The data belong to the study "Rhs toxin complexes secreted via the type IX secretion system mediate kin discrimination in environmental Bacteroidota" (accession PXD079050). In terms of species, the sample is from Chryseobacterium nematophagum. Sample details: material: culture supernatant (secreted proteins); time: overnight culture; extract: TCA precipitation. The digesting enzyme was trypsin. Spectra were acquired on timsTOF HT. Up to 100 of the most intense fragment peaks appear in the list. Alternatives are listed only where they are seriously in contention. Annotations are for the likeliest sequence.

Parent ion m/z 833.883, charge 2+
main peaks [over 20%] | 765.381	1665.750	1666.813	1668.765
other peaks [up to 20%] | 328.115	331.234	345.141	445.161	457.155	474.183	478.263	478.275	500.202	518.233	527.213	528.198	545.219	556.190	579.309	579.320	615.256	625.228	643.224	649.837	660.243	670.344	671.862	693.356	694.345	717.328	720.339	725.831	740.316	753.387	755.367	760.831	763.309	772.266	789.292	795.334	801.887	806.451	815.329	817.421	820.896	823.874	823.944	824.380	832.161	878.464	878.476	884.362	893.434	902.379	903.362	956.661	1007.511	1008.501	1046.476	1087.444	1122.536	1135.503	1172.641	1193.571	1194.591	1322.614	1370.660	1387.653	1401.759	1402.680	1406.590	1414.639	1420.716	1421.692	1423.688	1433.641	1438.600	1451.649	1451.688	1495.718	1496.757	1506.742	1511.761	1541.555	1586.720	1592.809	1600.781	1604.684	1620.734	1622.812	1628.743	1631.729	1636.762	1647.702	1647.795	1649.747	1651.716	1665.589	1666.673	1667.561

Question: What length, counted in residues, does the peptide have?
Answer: 15 residues.

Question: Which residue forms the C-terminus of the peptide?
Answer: Lysine, symbol K.

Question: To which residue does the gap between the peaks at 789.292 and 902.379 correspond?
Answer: The interval measures 113.087 and matches leucine or isoleucine (L/I), residue mass 113.084.

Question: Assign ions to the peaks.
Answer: 328.115: b3-NH3 | 331.234: y3 | 345.141: b3 | 457.155: b4-NH3 | 474.183: b4 | 527.213: b5-H2O | 528.198: b5-NH3 | 545.219: b5 | 579.320: y5 | 643.224: b6-NH3 | 660.243: b6 | 694.345: y6 | 717.328: y13-H2O²⁺ | 765.381: y7 | 772.266: b7-NH3 | 789.292: b7 | 878.464: y8 | 884.362: b8-H2O | 902.379: b8 | 1007.511: y9 | 1122.536: y10 | 1193.571: y11 | 1322.614: y12 | 1387.653: y13-CH4SO | 1433.641: y13-H2O | 1451.649: y13

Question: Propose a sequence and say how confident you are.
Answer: SQEEADELADTM(ox)IAK (very strong)